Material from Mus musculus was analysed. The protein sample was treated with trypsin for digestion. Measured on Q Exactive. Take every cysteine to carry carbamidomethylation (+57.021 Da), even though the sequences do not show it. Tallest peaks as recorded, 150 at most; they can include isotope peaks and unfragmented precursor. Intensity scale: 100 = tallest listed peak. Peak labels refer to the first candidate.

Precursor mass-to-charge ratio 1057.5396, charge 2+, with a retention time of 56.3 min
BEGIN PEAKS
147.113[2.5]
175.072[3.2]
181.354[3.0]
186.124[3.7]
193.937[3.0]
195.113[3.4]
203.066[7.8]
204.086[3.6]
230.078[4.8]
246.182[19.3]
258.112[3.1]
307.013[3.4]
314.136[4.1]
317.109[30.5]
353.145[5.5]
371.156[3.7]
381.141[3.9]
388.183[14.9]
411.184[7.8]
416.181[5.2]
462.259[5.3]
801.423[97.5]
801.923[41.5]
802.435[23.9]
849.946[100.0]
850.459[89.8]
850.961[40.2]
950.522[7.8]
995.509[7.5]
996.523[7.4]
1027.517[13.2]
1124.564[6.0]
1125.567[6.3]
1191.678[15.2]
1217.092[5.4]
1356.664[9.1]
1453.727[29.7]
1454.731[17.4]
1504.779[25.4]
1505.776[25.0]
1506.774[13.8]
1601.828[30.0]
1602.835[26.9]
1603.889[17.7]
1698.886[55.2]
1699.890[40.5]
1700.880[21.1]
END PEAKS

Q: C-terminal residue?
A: Lysine, written K.

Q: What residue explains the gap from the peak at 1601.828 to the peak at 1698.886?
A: Here the gap is 97.058, a match for proline (P) with its residue mass of 97.053.

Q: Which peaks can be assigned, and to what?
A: y1 = 147.113 | y2 = 246.182 | y4 = 462.259 | y8 = 950.522 | y10 = 1191.678 | y13 = 1504.779 | y14 = 1601.828 | y14^2+ = 801.423 | y15 = 1698.886 | y15^2+ = 849.946 | b2 = 203.066 | b3 = 317.109 | b4 = 416.181 | a2 = 175.072 | a4 = 388.183 | internal PP = 195.113 | internal DN = 230.078 | internal PTD = 314.136 | internal PPTD = 411.184 | y14^2+ 13C = 801.923 | y13 13C = 1505.776 | y13 13C2 = 1506.774 | y14 13C = 1602.835 | y15 13C = 1699.890 | y15 13C2 = 1700.880

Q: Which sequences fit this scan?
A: SDNVPPPTDLQFVELTDVK (confidence 0.99)

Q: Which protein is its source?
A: Fibronectin (Fn1, P11276), residues 903 to 921.

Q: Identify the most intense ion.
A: The signal at m/z 849.946 corresponds to y15^2+, namely the last 15 residues (PPPTDLQFVELTDVK), charge 2+.

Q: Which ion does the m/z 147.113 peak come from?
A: That peak, m/z 147.113, is y1: the last residue (K), charge 1+.